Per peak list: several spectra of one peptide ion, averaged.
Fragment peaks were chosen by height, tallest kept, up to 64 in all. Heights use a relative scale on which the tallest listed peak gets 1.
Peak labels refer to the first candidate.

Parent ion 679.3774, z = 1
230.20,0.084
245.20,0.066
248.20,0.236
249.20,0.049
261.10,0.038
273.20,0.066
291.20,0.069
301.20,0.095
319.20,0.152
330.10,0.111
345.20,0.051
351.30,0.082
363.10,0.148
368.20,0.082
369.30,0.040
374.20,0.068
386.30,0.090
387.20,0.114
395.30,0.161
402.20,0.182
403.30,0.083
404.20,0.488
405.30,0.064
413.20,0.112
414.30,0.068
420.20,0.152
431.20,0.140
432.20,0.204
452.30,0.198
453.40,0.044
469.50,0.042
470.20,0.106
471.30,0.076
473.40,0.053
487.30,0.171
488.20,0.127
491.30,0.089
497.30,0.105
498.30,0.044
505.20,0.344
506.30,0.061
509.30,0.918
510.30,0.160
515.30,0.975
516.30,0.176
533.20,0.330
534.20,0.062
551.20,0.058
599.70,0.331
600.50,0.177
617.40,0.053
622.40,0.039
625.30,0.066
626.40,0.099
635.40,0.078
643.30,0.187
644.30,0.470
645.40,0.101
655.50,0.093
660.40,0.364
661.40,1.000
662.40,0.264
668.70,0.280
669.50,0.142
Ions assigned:
- y2 +TK, 248.20
- y3 +F, 395.30
- y4 +G, 452.30
- y5 +G, 509.30
- b5, 432.20
- b6 +T, 533.20
- y2-H2O, 230.20
- y5-H2O, 491.30
- b6-H2O, 515.30
- a5, 404.20
- a6, 505.20
- parent-H2O, 661.40
- y4+i, 453.40
- y5+i, 510.30
- b6-H2O+i, 516.30
- b6+i, 534.20
Suggested sequence: GIGGFTK - confident
Mods: none
Formula: C31H50N8O9
Intensity explained: 49%
Backbone bonds with an ion: 5 of 6
Protein match: ATP synthase subunit a (atpB, P0AB98)
Residues: 170-176

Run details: organism=Escherichia coli. The data were collected using CID fragmentation. Fragment tolerance: 0.5 m/z.